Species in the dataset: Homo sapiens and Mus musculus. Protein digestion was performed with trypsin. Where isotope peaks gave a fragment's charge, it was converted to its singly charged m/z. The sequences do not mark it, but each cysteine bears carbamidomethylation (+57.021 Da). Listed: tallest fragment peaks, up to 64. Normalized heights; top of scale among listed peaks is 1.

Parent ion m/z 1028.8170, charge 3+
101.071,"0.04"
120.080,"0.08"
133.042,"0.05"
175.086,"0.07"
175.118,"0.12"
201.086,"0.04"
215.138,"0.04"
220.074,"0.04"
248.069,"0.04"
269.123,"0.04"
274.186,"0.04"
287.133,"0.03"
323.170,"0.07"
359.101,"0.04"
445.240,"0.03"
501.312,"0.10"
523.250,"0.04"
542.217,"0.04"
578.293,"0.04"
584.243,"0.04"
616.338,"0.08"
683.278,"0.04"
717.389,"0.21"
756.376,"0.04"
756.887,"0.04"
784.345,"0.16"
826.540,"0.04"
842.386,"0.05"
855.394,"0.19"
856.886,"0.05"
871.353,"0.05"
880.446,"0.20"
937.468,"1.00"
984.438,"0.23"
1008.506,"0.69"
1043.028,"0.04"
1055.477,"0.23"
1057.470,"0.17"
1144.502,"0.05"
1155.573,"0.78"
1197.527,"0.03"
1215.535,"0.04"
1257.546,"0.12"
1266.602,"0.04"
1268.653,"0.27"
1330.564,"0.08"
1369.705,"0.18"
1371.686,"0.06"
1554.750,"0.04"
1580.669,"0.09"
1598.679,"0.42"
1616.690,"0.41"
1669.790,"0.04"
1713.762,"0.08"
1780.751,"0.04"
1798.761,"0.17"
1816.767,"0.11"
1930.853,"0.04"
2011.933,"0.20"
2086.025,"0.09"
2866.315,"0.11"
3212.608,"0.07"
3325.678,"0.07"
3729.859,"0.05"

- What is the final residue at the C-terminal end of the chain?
  Arginine (R).

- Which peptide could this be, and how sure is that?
  AEPPQCTSLAW(+15.99)SADGQTLFAGYTDNLVR, strong, 90%

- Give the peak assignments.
  175.118: y1; 274.186: y2; 501.312: y4; 616.338: y5; 717.389: y6; 880.446: y7; 937.468: y8; 1008.506: y9; 1155.573: y10; 578.293: y10 2+; 1268.653: y11; 1369.705: y12; 201.086: b2; 523.250: b5; 683.278: b6; 871.353: b8; 984.438: b9; 1055.477: b10; 1257.546: b11; 1816.767: b17; 2011.933: y18-H2O; 2866.315: y26-H2O; 1798.761: b17-H2O; 215.138: internal-TL; 269.123: internal-GQT-H2O; 287.133: internal-GQT; 323.170: internal-PPQ; 584.243: internal-PPQCT; 101.071: immonium Q; 120.080: immonium F; 133.042: immonium C(cam)

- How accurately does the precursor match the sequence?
  m/z (calc) = 1028.8171; error = -0.1 ppm.

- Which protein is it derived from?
  Small ribosomal subunit protein RACK1 (RACK1, P63244, Homo sapiens), residues 281 to 308.

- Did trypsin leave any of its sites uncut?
  None present.

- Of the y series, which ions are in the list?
  y1, y2, y4, y5, y6, y7, y8, y9, y10, y11 and y12.